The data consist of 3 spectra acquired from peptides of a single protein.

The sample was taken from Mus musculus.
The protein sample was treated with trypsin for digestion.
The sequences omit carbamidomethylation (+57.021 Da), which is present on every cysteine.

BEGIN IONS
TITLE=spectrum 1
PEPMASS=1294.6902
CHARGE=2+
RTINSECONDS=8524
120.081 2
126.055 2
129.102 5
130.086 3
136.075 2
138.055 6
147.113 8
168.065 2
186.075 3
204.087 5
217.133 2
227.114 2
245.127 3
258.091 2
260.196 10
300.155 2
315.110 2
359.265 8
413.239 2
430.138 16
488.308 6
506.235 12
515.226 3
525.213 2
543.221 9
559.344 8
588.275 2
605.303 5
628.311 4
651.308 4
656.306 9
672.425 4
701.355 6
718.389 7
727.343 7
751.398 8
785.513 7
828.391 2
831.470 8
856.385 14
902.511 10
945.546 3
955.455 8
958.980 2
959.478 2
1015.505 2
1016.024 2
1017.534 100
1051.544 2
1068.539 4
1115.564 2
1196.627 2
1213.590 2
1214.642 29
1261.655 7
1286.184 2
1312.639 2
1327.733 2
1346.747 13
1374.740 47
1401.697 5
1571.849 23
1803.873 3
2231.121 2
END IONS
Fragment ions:
y1 +K	147.113
y2 +L	260.196
y3 +V	359.265
y4 +E	488.308
y5 +A	559.344
y6 +L	672.425
y7 +L	785.513
y11	1214.642
y12 +I	1327.733
y14 +PF	1571.849
b4	506.235
b5 +V	605.303
b6 +I	718.389
b7 +L	831.470
b8 +A	902.511
b9 +D	1017.534
b11 +PF	1261.655
b12 +I	1374.740
b16	1803.873
b17++ +L	958.980
b20++ +LAE	1115.564
y1-H2O	129.102
y1-NH3	130.086
y11-H2O	1196.627
b2-NH3	227.114
b5-NH3	588.275
b6-NH3	701.355
a12	1346.747
precursor-NH3++	1286.184
int. PF-CO	217.133
int. PF	245.127
int. PC	258.091
int. LAD	300.155
int. PCG	315.110
int. ILAD	413.239
int. PCGD	430.138
int. PCGDL	543.221
int. PCGDLL	656.306
imm(F)	120.081
b17++ isotope	959.478
Best candidate: SRFDVILADPFIPCGDLLAEVLK (0.99)

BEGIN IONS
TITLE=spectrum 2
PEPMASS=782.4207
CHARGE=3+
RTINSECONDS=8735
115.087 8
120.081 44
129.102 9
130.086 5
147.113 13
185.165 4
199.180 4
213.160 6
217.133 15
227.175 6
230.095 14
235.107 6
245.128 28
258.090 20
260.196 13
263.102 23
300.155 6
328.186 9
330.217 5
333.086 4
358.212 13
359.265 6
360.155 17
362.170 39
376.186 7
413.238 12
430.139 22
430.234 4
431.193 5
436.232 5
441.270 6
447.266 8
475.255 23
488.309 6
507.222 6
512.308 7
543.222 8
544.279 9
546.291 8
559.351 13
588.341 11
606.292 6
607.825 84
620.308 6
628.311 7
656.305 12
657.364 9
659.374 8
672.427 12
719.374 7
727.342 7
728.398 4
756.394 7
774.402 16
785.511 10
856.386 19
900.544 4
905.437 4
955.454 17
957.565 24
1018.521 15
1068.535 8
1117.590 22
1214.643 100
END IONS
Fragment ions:
y1 +K	147.113
y2 +L	260.196
y3 +V	359.265
y4 +E	488.309
y6 +LA	672.427
y7 +L	785.511
y8 +D	900.544
y9 +G	957.565
y10 +C	1117.590
y11 +P	1214.643
y11++	607.825
b2 +FD	263.102
b3 +V	362.170
b4 +I	475.255
b5 +L	588.341
b6 +A	659.374
b7 +D	774.402
b9 +PF	1018.521
y1-H2O	129.102
y1-NH3	130.086
b7-H2O	756.394
a2	235.107
int. VI-CO	185.165
int. IL-CO	199.180
int. VI	213.160
int. PF-CO	217.133
int. IL	227.175
int. PC-CO	230.095
int. PF	245.128
int. PC	258.090
int. LAD	300.155
int. DVI	328.186
int. CGD	333.086
int. PFI	358.212
int. DPF	360.155
int. ILAD	413.238
int. PCGD	430.139
int. ADPF	431.193
int. DVIL	441.270
int. PCGDL	543.222
int. PCGDLL	656.305
imm(F)	120.081
Best candidate: FDVILADPFIPCGDLLAEVLK (0.99)

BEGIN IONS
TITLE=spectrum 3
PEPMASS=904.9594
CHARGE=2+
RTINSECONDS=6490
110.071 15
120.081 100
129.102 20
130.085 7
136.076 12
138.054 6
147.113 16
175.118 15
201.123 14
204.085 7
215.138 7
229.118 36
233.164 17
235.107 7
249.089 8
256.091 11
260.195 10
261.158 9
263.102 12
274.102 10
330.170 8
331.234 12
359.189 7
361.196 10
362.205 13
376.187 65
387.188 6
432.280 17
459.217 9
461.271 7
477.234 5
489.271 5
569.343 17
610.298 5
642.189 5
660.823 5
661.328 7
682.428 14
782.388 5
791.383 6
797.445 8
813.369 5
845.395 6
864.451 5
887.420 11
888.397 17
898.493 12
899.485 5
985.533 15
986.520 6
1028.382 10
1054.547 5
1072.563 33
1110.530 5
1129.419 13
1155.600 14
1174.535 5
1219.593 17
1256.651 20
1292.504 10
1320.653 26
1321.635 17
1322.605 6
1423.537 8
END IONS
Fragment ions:
y1 +K	147.113
y2 +L	260.195
y3 +A	331.234
y4 +T	432.280
y5 +H	569.343
y6 +L	682.428
y7 +D	797.445
y8 +T	898.493
y9 +S	985.533
y10 +S	1072.563
y11 +M(ox)	1219.593
y11++	610.298
y12 +T	1320.653
y12++	660.823
b2 +LD	229.118
b3 +F	376.187
b4 +L	489.271
y1-H2O	129.102
y1-NH3	130.085
y10-H2O	1054.547
y11-CH4SO	1155.600
y12-CH4SO	1256.651
y14-NH3++	782.388
a2	201.123
int. LT	215.138
int. FL-CO	233.164
int. DF-CO	235.107
int. TM(ox)	249.089
int. FL	261.158
int. DF	263.102
int. FLT	362.205
int. DFLT	477.234
imm(H)	110.071
imm(F)	120.081
y12++ isotope	661.328
Best candidate: LDFLTM(ox)SSTDLHTALK (0.99)

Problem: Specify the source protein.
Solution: UDP-glucuronosyltransferase (Ugt2b34, Q8K154).

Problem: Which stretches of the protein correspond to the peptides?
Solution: SRFDVILADPFIPCGDLLAEVLK (146-168), FDVILADPFIPCGDLLAEVLK (148-168), LDFLTMSSTDLHTALK (418-433).

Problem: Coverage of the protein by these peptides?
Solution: The peptides cover 39 of the 532 residues, i.e. 7%.